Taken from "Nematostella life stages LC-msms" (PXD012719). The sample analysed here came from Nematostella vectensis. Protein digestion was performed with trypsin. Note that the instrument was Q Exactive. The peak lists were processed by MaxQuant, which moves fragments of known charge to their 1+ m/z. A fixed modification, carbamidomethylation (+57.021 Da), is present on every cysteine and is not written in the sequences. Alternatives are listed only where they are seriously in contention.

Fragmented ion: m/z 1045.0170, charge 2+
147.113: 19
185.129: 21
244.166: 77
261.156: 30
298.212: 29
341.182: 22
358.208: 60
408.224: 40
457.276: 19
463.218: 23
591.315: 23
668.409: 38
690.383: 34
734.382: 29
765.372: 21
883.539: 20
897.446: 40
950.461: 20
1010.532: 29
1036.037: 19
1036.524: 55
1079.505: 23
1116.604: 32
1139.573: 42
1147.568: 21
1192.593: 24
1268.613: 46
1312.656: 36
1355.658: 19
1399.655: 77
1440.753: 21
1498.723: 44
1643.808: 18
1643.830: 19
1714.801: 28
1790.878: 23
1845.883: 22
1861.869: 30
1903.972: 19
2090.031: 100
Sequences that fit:
1. KVFSEVMEELYNYVNPK | 99%
Modifications: none
Precursor error: -2.1 ppm
Explained intensity: 57%
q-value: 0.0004
Source protein: Ribonucleoside-diphosphate reductase (NEMVEDRAFT_v1g158066, A7RFW8)
Taxon: Nematostella vectensis
Order taken from the database: K1-V2, S4-E5, N12-Y13
Fragment annotation: y(1) at 147.113, y(2) at 244.166, y(3)-NH3 at 341.182, y(3) at 358.208, y(4) at 457.276, int. VFSE at 463.218, b(5) at 591.315, b(6) at 690.383, y(6) at 734.382, y(7) at 897.446, b(8) at 950.461, y(8) at 1010.532, b(9) at 1079.505, y(9) at 1139.573, b(10) at 1192.593, y(10) at 1268.613, b(11) at 1355.658, y(11) at 1399.655, y(12) at 1498.723, y(14) at 1714.801, b(15) at 1845.883, y(15) at 1861.869